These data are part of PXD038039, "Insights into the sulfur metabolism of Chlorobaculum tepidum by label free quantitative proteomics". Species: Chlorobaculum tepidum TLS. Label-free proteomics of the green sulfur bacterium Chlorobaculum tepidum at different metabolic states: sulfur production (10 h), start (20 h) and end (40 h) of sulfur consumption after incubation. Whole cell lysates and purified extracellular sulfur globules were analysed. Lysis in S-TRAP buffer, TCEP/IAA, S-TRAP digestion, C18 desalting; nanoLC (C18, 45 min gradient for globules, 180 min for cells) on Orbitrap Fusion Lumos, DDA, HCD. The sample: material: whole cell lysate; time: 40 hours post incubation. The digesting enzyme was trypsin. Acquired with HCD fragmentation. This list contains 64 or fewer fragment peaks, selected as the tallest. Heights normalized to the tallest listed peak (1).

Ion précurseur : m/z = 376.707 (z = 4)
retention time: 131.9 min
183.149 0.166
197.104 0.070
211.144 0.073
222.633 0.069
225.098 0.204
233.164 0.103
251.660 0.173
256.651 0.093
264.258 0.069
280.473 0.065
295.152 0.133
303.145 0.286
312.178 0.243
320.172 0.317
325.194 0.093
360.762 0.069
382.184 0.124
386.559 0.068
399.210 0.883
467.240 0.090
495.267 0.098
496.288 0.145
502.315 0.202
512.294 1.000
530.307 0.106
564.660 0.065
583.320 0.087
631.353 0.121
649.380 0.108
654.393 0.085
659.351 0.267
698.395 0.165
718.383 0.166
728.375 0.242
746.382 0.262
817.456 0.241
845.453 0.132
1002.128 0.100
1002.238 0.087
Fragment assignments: 312.178 -> y(2); 399.210 -> y(3); 512.294 -> y(4); 256.651 -> y(4)++; 698.395 -> y(6); 467.240 -> b(3); 295.152 -> y(2)-NH3; 382.184 -> y(3)-NH3; 495.267 -> y(4)-NH3; 183.149 -> PL-CO internal; 197.104 -> SH-CO internal; 211.144 -> PL internal; 225.098 -> SH internal; 320.172 -> YR internal; 496.288 -> RPLE internal; 530.307 -> YRPL internal
Interpretation: FYRPLESVLSHR (good, 90%)
Mods: none
Calculated monoisotopic mass: 1502.7994 Da
Intensity explained: 55%
Bond coverage: 5 of 11
Protein: DNA topoisomerase 1 (topA, Q8KGB3)
Location: 574-585
Species: Chlorobaculum tepidum